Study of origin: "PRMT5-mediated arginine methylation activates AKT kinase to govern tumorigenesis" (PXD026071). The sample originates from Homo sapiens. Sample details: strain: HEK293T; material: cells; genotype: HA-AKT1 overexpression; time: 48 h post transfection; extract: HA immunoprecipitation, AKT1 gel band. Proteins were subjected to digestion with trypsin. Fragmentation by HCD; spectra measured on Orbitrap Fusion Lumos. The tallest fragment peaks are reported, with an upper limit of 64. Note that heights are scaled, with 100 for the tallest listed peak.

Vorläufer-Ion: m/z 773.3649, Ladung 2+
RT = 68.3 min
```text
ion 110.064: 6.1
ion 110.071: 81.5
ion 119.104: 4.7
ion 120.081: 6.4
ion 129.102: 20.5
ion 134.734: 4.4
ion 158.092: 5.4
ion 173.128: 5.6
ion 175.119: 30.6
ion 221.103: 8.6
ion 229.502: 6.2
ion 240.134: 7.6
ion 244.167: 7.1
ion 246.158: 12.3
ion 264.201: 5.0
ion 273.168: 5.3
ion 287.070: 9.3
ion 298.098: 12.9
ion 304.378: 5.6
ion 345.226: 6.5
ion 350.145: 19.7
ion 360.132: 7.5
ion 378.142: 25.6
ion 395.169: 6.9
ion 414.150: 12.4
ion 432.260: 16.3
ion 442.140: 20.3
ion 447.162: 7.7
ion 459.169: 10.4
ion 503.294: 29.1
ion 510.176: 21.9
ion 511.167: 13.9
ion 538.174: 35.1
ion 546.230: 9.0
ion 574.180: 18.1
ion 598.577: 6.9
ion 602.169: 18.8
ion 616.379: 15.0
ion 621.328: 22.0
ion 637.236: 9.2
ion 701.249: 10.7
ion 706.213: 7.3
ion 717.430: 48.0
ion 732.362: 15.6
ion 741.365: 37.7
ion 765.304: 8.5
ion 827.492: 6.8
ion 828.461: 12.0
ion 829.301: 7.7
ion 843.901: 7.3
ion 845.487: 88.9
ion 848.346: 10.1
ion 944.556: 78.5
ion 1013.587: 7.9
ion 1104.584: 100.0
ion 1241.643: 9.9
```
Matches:
- (fo)-EM(ox)HC(cam)VQTIASVAR, 85%
PTMs: formylation on the N-terminus, oxidation on M2 and carbamidomethylation on C4 | Calculated mass: 1544.7075 Da | Error: +5.0 ppm | Backbone bonds with an ion: 11 of 12 | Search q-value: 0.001 | Stretches of unproven order: E1-M2
Fragment matches: 1104.584 y10, 845.487 y8, 110.071 imm H, 944.556 y9, 717.430 y7, 741.365 precursor-CH4SO 2+, 538.174 b4-CH4SO, 175.119 y1, 503.294 y5, 378.142 b3-CH4SO, 621.328 y11 2+, 442.140 b3, 602.169 b4, 574.180 a4, 432.260 y4, 616.379 y6, 298.098 int. HC(cam), 414.150 a3, 246.158 y2, 828.461 y8-NH3, 701.249 b5, 1241.643 y11, 287.070 b2-H2O, 765.304 b6-CH4SO, 829.301 b6, 345.226 y3, 158.092 y1-NH3